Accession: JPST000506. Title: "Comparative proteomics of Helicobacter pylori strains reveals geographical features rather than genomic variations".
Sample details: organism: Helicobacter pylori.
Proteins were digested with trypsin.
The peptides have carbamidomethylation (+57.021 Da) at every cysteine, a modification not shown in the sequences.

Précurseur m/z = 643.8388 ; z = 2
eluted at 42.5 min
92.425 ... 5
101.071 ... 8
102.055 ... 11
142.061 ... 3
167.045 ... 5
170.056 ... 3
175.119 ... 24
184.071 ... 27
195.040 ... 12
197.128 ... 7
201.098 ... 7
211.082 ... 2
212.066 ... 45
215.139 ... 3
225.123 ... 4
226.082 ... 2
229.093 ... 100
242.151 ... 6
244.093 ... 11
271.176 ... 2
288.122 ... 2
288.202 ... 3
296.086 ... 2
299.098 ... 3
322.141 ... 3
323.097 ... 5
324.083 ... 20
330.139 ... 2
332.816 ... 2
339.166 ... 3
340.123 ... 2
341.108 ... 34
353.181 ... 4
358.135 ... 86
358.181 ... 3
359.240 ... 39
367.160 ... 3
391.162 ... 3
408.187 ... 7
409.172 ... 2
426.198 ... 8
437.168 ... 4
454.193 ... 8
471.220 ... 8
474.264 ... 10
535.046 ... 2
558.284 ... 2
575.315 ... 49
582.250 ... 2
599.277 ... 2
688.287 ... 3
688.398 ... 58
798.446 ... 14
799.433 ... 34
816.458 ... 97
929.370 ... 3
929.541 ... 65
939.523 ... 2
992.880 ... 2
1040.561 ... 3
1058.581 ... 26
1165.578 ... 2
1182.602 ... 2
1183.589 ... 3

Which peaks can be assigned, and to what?
imm Q 101.07, imm E 102.06, y1 175.12, int IT-H2O 197.13, a2 201.10, b2-H2O 211.08, b2-NH3 212.07, int IT 215.14, int NE-H2O 226.08, b2 229.09, int IQ 242.15, int NE 244.09, y2-NH3 271.18, y2 288.20, a3 330.14, b3-H2O 340.12, b3-NH3 341.11, b3 358.14, y3 359.24, b4-NH3 454.19, b4 471.22, y4 474.26, y5-NH3 558.28, y5 575.32, b5-NH3 582.25, b5 599.28, y6 688.40, y7-H2O 798.45, y7-NH3 799.43, y7 816.46, y8 929.54, y9 1058.58

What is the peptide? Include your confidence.
NNEIQITDALR
Reliability: 99%